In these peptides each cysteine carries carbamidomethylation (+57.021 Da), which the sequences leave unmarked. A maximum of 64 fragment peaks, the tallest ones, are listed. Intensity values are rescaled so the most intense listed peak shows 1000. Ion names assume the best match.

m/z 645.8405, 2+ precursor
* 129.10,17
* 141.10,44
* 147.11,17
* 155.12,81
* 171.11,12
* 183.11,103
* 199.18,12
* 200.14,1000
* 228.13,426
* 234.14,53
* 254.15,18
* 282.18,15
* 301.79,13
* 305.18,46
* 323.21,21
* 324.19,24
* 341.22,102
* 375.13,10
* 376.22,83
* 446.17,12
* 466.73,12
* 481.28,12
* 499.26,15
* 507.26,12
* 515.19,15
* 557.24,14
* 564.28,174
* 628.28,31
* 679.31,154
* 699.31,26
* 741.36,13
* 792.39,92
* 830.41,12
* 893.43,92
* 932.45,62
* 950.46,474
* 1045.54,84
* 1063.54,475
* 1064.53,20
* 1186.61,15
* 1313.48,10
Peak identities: y1 (147.11), y2 (234.14), y3 (305.18), y4 (376.22), y5 (507.26), y6 (564.28), y7 (679.31), y8 (792.39), y9 (893.43), y10 (950.46), y11 (1063.54), b2 (228.13), b3 (341.22), y1-H2O (129.10), y10-H2O (932.45), y10-H2O++ (466.73), y11-H2O (1045.54), b3-H2O (323.21), b3-NH3 (324.19), b5-H2O (481.28), a2 (200.14), int LG (171.11), int DGMA (375.13)
Top candidate: NILGTIDGMAASK
Probability: 99%
Chemical formula: C54H95N15O19S
Calculated mass: 1289.6649 Da
Mass error: +1.2 ppm
Bond coverage: 11 of 12
Taxon: Sordaria macrospora
Observed mass: 1289.666 Da

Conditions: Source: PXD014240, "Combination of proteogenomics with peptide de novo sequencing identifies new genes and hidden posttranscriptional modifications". The sample originates from Sordaria macrospora. Conditions of this sample: strain: R19027 (wild type); genotype: wild type; genome: PRJNA391581; material: mycelium; time: 7 days; medium: BMM liquid medium; method: trypsin digestion, pH 8. The sample was digested using trypsin.